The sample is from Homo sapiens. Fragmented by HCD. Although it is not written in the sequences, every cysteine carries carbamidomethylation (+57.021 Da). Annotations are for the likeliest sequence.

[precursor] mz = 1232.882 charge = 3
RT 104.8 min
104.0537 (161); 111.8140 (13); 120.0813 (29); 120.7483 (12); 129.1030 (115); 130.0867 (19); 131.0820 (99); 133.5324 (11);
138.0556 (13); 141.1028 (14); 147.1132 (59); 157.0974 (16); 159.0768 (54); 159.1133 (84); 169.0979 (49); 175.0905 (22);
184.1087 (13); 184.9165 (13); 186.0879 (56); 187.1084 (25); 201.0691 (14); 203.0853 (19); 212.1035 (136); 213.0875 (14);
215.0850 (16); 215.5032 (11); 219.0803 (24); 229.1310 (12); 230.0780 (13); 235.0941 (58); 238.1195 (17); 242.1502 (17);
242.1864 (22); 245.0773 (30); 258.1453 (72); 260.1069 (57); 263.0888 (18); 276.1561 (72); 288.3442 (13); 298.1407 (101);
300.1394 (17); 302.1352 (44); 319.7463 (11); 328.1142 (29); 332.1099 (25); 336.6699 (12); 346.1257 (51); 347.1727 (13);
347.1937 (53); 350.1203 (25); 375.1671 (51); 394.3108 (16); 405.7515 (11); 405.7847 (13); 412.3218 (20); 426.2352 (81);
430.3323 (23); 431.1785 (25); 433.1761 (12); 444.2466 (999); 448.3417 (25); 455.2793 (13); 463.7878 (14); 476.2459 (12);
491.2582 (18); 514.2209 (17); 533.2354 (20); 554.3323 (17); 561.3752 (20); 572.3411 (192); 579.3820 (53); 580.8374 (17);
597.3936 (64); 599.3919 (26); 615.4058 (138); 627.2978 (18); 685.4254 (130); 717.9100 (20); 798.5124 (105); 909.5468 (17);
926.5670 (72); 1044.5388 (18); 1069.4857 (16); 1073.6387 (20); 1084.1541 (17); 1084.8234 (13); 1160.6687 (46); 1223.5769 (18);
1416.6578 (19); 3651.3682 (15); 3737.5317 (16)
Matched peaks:
m/z 147.1132: y1 +K
m/z 276.1561: y2 +E
m/z 347.1937: y3 +A
m/z 444.2466: y4 +P
m/z 572.3411: y5 +K
m/z 685.4254: y6 +L
m/z 798.5124: y7 +I
m/z 926.5670: y8 +Q
m/z 463.7878: y8++
m/z 1073.6387: y9 +F
m/z 1160.6687: y10 +S
m/z 580.8374: y10++
m/z 129.1030: y1-H2O
m/z 130.0867: y1-NH3
m/z 258.1453: y2-H2O
m/z 426.2352: y4-H2O
m/z 554.3323: y5-H2O
m/z 909.5468: y8-NH3
m/z 455.2793: y8-NH3++
m/z 141.1028: int PA-CO
m/z 159.1133: int SV-CO
m/z 169.0979: int PA
m/z 175.0905: int AM-CO
m/z 186.0879: int NA
m/z 187.1084: int SV
m/z 201.0691: int MS-H2O
m/z 203.0853: int AM
m/z 219.0803: int MS
m/z 230.0780: int DN
m/z 235.0941: int MM-CO
m/z 242.1502: int QI
m/z 242.1864: int LK
m/z 245.0773: int DE
m/z 260.1069: int GAM
m/z 263.0888: int MM
m/z 298.1407: int PAE
m/z 302.1352: int SVD
m/z 328.1142: int DET-H2O
m/z 332.1099: int MMS-H2O
m/z 346.1257: int DET
m/z 350.1203: int MMS
m/z 431.1785: int SVDE
m/z 433.1761: int MSVD
m/z 104.0537: Imm-M
m/z 120.0813: Imm-F
Interpretation: (carb)-PNYCGEFDNAGAMMSVDETLMCSFQILKPAEK [fairly confident, 90%]
PTMs: carbamylation on the N-terminus | Theoretical neutral mass: 3695.6074 Da | Share of listed intensity explained: 72% | Bonds covered: 10 of 31 | From protein: Serine/threonine-protein phosphatase PP1-gamma catalytic subunit (PPP1CC, P36873) | Measured neutral mass: 3695.624 Da | Order not shown by the fragments: P1-C22